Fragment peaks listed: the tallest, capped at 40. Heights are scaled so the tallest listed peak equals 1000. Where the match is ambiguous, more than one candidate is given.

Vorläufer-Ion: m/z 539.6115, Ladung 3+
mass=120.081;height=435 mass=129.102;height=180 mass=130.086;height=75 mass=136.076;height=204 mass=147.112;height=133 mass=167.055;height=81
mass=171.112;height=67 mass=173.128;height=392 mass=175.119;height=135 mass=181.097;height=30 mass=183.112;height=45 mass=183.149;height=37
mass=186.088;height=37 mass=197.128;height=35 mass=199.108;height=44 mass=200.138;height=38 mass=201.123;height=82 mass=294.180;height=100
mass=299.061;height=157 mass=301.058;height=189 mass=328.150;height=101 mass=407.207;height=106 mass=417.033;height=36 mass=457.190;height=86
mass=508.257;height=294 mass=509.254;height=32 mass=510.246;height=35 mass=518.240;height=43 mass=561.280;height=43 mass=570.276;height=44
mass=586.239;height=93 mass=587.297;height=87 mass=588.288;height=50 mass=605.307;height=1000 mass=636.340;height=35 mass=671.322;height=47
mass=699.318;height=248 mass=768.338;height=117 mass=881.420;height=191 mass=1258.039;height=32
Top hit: IPTEEELSIPTTMR
Confidence: 90%
Not ruled out: -
Mods: none
Calculated mass: 1615.8127 Da
Bond coverage: 6 of 13
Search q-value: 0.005
Taxon: Helicobacter pylori
Stretches of unproven order: I1-E5, L7-I9, T12-M13
What each peak is:
ion	m/z
y1+	175.119
y3+	407.207
y4+	508.257
y5+	605.307
b5+	570.276
b6+	699.318
y5-H2O+	587.297
b3-H2O+	294.180
b8-H2O+	881.420
a2+	183.149
a6+	671.322
int. PT-CO	171.112
int. LS-CO	173.128
int. PT-H2O	181.097
int. LS-H2O	183.112
int. PT	199.108
int. LS	201.123
int. PTE	328.150
int. PTEE	457.190
int. PTEEE	586.239

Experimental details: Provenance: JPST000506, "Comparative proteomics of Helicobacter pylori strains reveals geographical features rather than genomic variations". Recorded for this sample: organism: Helicobacter pylori. The proteins had been digested by trypsin.